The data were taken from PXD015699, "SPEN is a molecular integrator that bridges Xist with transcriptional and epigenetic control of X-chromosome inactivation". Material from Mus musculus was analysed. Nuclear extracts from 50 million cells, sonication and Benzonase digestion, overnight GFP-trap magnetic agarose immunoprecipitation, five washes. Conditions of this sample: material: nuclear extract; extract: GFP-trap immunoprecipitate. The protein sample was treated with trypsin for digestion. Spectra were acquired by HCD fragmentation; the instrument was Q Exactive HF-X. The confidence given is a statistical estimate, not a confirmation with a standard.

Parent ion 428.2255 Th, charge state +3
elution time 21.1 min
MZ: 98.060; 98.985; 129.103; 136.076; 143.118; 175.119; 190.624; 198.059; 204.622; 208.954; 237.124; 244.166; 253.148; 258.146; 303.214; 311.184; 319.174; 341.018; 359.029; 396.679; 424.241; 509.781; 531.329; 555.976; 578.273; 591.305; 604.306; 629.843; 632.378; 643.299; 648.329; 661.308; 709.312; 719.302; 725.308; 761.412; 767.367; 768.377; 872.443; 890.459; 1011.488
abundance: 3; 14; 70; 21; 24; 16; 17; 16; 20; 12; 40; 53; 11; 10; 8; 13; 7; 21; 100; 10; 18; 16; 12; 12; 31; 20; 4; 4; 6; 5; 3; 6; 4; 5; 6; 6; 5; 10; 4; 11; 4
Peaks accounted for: 129.103 -> y1-H2O, 136.076 -> Y immonium, 237.124 -> a2, 303.214 -> y2, 509.781 -> y8^2, 531.329 -> y4, 591.305 -> y9^2, 632.378 -> y5, 761.412 -> y6, 872.443 -> y7-H2O, 890.459 -> y7
Best candidate: TYKEETLDRK
Confidence in the match: 99%
Lower-ranked matches: none in contention
Mods: none
Molecular formula: C55H91N15O20
Monoisotopic mass: 1281.6565 Da
Error: -1.4 ppm
Matched intensity: 32%
Backbone bonds with an ion: 7 of 9
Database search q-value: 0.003
Precursor neutral mass: 1281.655 Da
Order not fixed by the main ion series: L7-D8, R9-K10